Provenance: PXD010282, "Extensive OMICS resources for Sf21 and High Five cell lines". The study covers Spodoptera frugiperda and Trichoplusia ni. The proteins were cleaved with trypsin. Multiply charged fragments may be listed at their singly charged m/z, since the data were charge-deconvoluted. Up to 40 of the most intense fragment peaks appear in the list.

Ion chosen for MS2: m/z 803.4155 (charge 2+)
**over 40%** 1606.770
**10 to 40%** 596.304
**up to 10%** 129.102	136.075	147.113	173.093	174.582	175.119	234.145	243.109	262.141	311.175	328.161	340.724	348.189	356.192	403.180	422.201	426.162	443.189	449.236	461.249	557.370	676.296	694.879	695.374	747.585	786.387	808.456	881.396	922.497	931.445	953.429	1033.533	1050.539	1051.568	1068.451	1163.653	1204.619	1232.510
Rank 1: AEQNIQNLVFTNSK
Match probability: 99%
Modified residues: none; Elemental formula: C69H112N20O24; Calculated monoisotopic mass: 1604.8158 Da; Intensity explained: 27%; Protein: Mitochondrial GTPase 1 (LOC113504956, A0A7E5WSJ6); Residues: 99-112; Species: Trichoplusia ni; Precursor neutral mass: 1604.816 Da; Stretches of unproven order: A1-N4, I5-Q6
Peak labels: 129.102: y1-H2O, 147.113: y1, 173.093: a2, 234.145: y2, 348.189: y3, 356.192: int QNI, 426.162: b4-NH3, 443.189: b4, 449.236: y4, 596.304: y5, 695.374: y6, 808.456: y7, 922.497: y8, 1033.533: y9-NH3, 1163.653: y10